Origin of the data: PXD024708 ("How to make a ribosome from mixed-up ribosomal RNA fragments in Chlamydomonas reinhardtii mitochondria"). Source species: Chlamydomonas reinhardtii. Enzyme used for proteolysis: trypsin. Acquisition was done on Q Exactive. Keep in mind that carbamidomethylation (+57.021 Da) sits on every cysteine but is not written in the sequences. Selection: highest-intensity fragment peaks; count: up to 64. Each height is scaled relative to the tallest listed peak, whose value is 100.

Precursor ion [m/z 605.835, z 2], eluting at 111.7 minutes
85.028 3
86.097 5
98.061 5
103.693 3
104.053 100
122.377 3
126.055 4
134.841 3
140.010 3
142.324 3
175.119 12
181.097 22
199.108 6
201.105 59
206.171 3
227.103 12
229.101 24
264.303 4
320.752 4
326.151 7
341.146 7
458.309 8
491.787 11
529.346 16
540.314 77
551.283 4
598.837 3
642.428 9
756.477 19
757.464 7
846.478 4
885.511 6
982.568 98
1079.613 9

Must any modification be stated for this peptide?
No, none to report.

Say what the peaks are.
175.119 (y1) | 458.309 (y4) | 529.346 (y5) | 642.428 (y6) | 756.477 (y7) | 885.511 (y8) | 982.568 (y9) | 491.787 (y9^2) | 1079.613 (y10) | 540.314 (y10^2) | 229.101 (b2) | 326.151 (b3) | 201.105 (a2) | 199.108 (int(PE-28)) | 227.103 (int(PE)) | 341.146 (int(PEN)) | 551.283 (int(PPENL)) | 86.097 (immonium L/I) | 104.053 (immonium M)

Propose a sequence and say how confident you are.
MPPENLAGLLR
Probability correct: 0.99